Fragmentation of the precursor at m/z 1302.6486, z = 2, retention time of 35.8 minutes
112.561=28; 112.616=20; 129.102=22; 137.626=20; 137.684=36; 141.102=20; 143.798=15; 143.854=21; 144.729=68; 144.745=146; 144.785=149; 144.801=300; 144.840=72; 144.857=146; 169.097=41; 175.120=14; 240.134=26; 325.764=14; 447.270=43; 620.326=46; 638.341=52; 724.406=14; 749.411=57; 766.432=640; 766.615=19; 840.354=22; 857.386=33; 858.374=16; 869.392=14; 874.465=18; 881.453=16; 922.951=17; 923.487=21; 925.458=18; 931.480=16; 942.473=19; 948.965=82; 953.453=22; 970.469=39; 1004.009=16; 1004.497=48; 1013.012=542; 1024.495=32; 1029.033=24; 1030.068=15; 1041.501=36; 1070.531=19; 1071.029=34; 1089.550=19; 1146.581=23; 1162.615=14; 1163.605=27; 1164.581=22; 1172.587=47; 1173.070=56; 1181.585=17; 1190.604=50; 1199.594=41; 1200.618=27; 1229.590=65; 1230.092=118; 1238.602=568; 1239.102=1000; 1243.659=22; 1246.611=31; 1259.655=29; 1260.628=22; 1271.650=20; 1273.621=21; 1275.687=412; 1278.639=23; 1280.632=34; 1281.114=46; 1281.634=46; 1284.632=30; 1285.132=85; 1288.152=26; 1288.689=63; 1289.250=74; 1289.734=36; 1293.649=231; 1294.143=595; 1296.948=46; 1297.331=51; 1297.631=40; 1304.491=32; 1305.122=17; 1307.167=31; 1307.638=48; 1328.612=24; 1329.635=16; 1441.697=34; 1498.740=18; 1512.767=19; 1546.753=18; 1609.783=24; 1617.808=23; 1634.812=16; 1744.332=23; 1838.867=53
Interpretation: LFGFDYNIAGTEIGGPADYRGSRK
P(correct): 99%
PTMs: none
Elemental formula: C117H174N32O36
Calculated mass: 2603.2769 Da
Matched intensity: 41%
Bonds covered: 15 of 23
Order not shown by the fragments: L1-F2, G3-F4, G10-T11, G15-A17, Y19-R20, G21-R23
Peak identities:
  129.102 y(1)-H2O
  447.270 y(4)
  749.411 y(6)-NH3
  766.432 y(6)
  840.354 b(7)-NH3
  857.386 b(7)
  874.465 y(17) 2+
  881.453 y(7)
  922.951 y(18)-NH3 2+
  931.480 y(18) 2+
  942.473 a(8)
  953.453 b(8)-NH3
  970.469 b(8)
  1004.009 y(19)-H2O 2+
  1004.497 y(19)-NH3 2+
  1013.012 y(19) 2+
  1024.495 b(9)-NH3
  1041.501 b(9)
  1070.531 y(20) 2+
  1071.029 y(20) 2+ iso1
  1089.550 y(10)-NH3
  1146.581 y(11)-NH3
  1163.605 y(11)
  1172.587 y(22) 2+
  1181.585 b(11)-H2O
  1199.594 b(11)
  1229.590 b(23) 2+
  1230.092 b(23) 2+ iso1
  1259.655 y(12)-NH3
  1293.649 precursor-H2O 2+
  1294.143 precursor-NH3 2+
  1328.612 b(12)
  1441.697 b(13)
  1498.740 b(14)
  1546.753 y(15)-NH3
  1617.808 y(16)-NH3
  1634.812 y(16)
  1838.867 b(18)

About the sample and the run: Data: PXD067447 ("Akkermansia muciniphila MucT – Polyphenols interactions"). Sample origin: Akkermansia muciniphila ATCC BAA-835. Sample conditions: strain: MucT (ATCC BAA-835); material: cells; medium: basal medium; treatment: vehicle control; time: 21 h. Digestion of the proteins employed trypsin. Fragmentation: HCD; instrument: Orbitrap Exploris 480.